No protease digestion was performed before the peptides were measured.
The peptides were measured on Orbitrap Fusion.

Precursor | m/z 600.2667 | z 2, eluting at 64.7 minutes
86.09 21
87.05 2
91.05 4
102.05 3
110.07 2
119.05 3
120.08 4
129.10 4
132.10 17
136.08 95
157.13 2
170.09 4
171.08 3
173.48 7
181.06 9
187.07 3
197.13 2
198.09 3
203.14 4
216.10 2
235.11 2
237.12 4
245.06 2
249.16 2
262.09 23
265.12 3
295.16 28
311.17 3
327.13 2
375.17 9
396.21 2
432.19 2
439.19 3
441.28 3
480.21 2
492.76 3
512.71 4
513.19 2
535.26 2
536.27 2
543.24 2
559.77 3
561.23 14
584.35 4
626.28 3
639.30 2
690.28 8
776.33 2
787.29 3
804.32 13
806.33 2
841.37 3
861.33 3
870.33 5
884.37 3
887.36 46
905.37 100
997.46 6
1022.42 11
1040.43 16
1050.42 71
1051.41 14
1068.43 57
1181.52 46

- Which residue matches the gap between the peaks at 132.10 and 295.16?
  With a residue mass of 163.06, tyrosine (Y) matches the gap of 163.06.

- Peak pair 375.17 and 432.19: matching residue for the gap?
  The difference is 57.02, which corresponds to glycine (G), residue mass 57.02.

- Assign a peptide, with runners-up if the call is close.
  {"NM[+15.9949]LGEENTYL": "99%"}

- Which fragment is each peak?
  905.37 (b8) | 136.08 (Imm-Y) | 1050.42 (b9-H2O) | 1068.43 (b9) | 887.36 (b8-H2O) | 295.16 (y2) | 262.09 (b2) | 86.09 (Imm-L/I) | 132.10 (y1) | 1040.43 (a9) | 561.23 (b5) | 1051.41 (b9-NH3) | 804.32 (b7) | 375.17 (b3) | 690.28 (b6) | 237.12 (internal-TY-CO) | 198.09 (b2-CH4SO) | 626.28 (b6-CH4SO) | 841.37 (b8-CH4SO) | 265.12 (internal-TY) | 787.29 (b7-NH3) | 102.05 (Imm-E) | 311.17 (b3-CH4SO) | 187.07 (internal-GE) | 87.05 (a1) | 245.06 (b2-NH3) | 216.10 (internal-NT) | 432.19 (b4) | 639.30 (y5) | 776.33 (a7) | 396.21 (y3)

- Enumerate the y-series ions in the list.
  y1, y2, y3 and y5.

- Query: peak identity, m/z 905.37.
  Ion: b8. m/z: 905.37. Corresponds to the first 8 residues (NMLGEENT), charge 1+.

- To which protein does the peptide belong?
  Solute carrier family 25 member 3 (SLC25A3, Q00325), residues 150 to 159.